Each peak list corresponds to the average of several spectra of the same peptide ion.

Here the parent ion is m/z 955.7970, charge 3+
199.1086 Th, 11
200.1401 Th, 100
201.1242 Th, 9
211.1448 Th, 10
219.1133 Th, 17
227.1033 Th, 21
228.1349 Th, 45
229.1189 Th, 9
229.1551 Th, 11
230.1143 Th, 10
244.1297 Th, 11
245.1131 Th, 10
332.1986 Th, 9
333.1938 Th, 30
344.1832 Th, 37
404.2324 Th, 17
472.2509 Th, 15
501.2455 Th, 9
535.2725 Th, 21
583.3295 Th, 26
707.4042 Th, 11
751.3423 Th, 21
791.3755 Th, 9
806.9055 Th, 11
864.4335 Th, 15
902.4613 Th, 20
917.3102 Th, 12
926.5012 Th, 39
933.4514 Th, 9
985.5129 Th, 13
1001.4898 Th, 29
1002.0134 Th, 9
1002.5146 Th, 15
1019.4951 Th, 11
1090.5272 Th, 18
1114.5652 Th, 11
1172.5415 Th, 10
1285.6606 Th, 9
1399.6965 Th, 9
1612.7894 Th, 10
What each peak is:
333.1938: y2 +WK
404.2324: y3 +A
535.2725: y4 +M
751.3423: y6 +TD
864.4335: y7 +I
1001.4898: y8 +H
501.2455: y8 2+
1114.5652: y9 +L
1399.6965: y12 +DGL
1612.7894: y15 +GGV
806.9055: y15 2+
228.1349: b2 +NL
200.1401: a2
219.1133: internal AF
Shortlist:
- NLTDYGAFVD[Carboxy]LGGVDGLLHITDMAWK, probability 0.90
Mods: carboxylation on D10
Chemical formula: C129H193N31O41S
Cleavages seen: 10 of 25
Source protein: Small ribosomal subunit protein bS1 (rpsA, P0AG67)
Residues: 201-226
Organism: Escherichia coli

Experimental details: Origin (species): Escherichia coli. Peptides were fragmented with HCD.